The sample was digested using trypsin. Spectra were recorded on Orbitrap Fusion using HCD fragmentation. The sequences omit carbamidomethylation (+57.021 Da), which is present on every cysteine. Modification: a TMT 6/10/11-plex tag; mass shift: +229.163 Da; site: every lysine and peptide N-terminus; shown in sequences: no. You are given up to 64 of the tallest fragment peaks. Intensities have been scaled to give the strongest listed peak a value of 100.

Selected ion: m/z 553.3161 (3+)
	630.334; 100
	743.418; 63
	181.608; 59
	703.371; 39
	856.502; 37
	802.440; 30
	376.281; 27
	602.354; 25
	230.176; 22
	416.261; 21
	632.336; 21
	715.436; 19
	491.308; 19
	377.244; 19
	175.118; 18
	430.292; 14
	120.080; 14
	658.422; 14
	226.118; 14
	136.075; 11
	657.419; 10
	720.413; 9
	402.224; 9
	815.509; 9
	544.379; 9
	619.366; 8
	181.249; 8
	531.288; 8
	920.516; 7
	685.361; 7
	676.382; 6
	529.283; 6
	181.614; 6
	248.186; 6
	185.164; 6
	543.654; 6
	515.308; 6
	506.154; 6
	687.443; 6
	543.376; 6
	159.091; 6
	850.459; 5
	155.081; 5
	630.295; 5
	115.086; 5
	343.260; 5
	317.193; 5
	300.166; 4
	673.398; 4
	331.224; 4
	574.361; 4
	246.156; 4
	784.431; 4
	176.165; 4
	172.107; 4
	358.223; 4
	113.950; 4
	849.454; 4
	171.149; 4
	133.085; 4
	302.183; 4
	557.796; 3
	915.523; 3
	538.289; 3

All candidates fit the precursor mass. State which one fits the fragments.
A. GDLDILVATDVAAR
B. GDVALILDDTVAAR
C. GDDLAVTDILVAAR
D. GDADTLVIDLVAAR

Best fit: A
A count of matched b and y ions gives 13 for A, 6 for B, 6 for C and 5 for D.

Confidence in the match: 0.99
Marked peaks: 175.12 is y1; 246.16 is y2; 300.17 is y3-NH3; 317.19 is y3; 416.26 is y4; 515.31 is b3; 531.29 is y5; 630.33 is b4; 632.34 is y6; 685.36 is y7-H2O; 703.37 is y7; 743.42 is b5; 784.43 is y8-H2O; 802.44 is y8; 856.50 is b6; 915.52 is y9